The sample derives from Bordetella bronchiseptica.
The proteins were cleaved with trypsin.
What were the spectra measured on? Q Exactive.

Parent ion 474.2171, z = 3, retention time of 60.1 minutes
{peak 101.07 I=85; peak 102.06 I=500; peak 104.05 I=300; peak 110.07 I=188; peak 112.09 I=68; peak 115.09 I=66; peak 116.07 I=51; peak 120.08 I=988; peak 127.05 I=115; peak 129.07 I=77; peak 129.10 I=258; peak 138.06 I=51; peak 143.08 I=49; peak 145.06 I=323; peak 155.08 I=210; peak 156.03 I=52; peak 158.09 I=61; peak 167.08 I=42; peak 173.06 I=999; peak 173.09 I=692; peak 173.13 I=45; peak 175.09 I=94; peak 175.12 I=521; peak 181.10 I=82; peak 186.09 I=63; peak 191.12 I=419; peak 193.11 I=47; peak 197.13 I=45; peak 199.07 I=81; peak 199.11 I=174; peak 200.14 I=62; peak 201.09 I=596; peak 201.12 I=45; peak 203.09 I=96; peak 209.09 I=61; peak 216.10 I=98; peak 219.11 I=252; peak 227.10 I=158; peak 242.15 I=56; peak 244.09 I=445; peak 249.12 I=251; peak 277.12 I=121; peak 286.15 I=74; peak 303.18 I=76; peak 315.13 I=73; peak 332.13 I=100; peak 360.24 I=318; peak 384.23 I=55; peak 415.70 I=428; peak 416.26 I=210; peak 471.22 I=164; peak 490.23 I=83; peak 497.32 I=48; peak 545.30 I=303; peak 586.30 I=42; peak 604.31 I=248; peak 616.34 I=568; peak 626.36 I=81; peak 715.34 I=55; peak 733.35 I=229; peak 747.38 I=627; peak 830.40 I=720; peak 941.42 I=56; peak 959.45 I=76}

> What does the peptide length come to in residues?
13 amino acid residues.

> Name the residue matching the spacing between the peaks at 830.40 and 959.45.
Delta = 129.05; match: glutamate (E) (residue mass 129.04).

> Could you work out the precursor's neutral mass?
Multiplying (m/z − 1.00728) by 3 gives a neutral mass of 1419.629 Da.

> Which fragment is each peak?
[(175.12, "y(1) +R"), (360.24, "y(3) +GK"), (604.31, "y(5) +ED"), (733.35, "y(6) +E"), (830.40, "y(7) +P"), (415.70, "y(7)(2+)"), (959.45, "y(8) +E"), (173.06, "b(2) +DG"), (244.09, "b(3) +A"), (315.13, "b(4) +A"), (158.09, "y(1)-NH3"), (586.30, "y(5)-H2O"), (715.34, "y(6)-H2O"), (471.22, "y(8)-H2O(2+)"), (145.06, "a(2)"), (216.10, "a(3)"), (101.07, "internal-GA-CO"), (115.09, "internal-AA-CO"), (129.07, "internal-GA"), (143.08, "internal-AA"), (191.12, "internal-AF-CO"), (199.11, "internal-EP-CO"), (209.09, "internal-EP-H2O"), (219.11, "internal-AF"), (227.10, "internal-EP"), (249.12, "internal-FE-CO"), (277.12, "internal-FE"), (102.06, "imm(E)"), (112.09, "imm(R-NH3)"), (120.08, "imm(F)")]

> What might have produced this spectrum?
1. DGAAFEPEEDGKR, probability 99%
Probable co-eluting peptide: RQVLEASM[Oxidation]GEER (3+, m/z 474.23): b(3) 384.23, y(4) 490.23, b(4) 497.32, b(5) 626.36